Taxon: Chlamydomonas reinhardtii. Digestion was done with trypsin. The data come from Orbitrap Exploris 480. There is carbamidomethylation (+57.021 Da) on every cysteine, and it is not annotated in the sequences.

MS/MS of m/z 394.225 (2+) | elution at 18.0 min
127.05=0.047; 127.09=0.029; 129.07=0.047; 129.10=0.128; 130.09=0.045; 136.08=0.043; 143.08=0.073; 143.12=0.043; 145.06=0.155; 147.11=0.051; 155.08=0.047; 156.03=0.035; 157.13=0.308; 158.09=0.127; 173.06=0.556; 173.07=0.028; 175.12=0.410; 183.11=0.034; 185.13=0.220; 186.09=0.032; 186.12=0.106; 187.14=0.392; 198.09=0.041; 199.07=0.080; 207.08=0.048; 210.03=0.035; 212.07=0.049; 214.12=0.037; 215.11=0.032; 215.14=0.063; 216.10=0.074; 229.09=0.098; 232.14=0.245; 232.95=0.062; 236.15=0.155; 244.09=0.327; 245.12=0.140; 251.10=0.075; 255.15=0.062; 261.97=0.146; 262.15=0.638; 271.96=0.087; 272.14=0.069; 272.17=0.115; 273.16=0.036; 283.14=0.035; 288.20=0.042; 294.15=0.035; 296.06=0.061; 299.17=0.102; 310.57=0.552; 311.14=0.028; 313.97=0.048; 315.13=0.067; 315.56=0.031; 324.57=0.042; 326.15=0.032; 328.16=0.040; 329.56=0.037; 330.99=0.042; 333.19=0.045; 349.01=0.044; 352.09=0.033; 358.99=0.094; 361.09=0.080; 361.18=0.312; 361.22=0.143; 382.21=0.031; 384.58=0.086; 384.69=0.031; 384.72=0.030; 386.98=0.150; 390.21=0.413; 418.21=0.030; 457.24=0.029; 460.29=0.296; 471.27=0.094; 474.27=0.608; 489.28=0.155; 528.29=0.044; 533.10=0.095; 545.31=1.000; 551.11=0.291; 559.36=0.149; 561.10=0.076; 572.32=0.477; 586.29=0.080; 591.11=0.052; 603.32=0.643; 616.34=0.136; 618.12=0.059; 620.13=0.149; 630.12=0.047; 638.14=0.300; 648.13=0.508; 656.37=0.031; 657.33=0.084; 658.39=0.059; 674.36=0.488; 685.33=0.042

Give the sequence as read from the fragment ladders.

Precursor neutral mass is 786.435 Da (m/z 394.225, charge state 2+).

y series from the C-terminal end, starting value H2O + H+ (19.018):
y1 175.12: +156.10 = R
y2 262.15: +87.03 = S
y3 333.19: +71.04 = A
y4 390.21: +57.02 = G
y5 489.28: +99.07 = V
y6 603.32: +114.04 = N
y7 674.36: +71.04 = A
What is left from the last y ion to MH+: 113.08 = L/I

b ladder (N-terminus first), start = proton (1.007):
b2 185.13: +184.12 = perhaps A + L/I (order unknown)
b3 299.17: +114.04 = N

Peptide matched to the spectrum: IANVGASR, computed mass 786.435 Da. The ladders do not distinguish L from I.

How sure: 99%
Peak annotations: 175.12 = y1; 262.15 = y2; 333.19 = y3; 390.21 = y4; 489.28 = y5; 603.32 = y6; 674.36 = y7; 185.13 = b2; 299.17 = b3; 158.09 = y1-NH3; 245.12 = y2-NH3; 471.27 = y5-H2O; 586.29 = y6-NH3; 657.33 = y7-NH3; 157.13 = a2; 198.09 = internal GAS-H2O; 216.10 = internal GAS